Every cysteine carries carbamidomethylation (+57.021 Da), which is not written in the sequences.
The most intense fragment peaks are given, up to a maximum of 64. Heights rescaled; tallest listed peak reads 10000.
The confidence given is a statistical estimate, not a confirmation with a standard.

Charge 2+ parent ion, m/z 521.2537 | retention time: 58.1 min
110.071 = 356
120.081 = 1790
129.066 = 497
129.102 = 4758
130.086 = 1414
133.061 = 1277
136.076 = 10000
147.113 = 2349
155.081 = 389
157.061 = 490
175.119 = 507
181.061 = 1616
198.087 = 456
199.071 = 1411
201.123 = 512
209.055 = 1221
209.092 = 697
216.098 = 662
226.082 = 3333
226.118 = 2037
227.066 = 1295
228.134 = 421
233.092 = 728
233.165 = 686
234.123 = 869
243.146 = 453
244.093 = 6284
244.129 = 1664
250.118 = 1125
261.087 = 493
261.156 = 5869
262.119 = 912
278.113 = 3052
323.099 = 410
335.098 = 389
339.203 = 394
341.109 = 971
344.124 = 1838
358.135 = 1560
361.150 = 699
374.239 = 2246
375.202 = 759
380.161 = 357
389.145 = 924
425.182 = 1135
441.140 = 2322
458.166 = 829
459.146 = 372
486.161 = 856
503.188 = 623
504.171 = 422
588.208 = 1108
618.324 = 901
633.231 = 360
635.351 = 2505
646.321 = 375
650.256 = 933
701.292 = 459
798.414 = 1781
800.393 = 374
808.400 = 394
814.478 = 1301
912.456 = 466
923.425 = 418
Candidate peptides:
- ENYNFLNK (confidence 99%)
Mods: none
Chemical formula: C47H68N12O15
Monoisotopic mass: 1040.4927 Da
Backbone bonds with an ion: 6 of 7
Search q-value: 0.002
Source protein: Regulator of G-protein signaling 9 (RGS9, O46469)
Location: 142-149
Residues whose order the peaks leave open: N4-F5
Ions assigned:
- y1, 147.113
- y2, 261.156
- y3, 374.239
- y5, 635.351
- y6, 798.414
- y7, 912.456
- b2, 244.093
- y1-18, 129.102
- y1-17, 130.086
- y2-18, 243.146
- y2-17, 244.129
- y5-17, 618.324
- b2-18, 226.082
- b2-17, 227.066
- b3-18, 389.145
- b4-18, 503.188
- b4-17, 504.171
- b5-18, 650.256
- a2, 216.098
- LN internal, 228.134
- NF-28 internal, 234.123
- NY-28 internal, 250.118
- NF internal, 262.119
- NY internal, 278.113
- NFL internal, 375.202
- YNF internal, 425.182
- imm(F), 120.081
- imm(Y), 136.076

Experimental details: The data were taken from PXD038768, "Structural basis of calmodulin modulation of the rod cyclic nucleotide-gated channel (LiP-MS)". Species sampled: Bos taurus. Sample details: material: rod outer segment membranes. Proteins were proteolysed with trypsin. Acquisition: HCD on Orbitrap Exploris 480.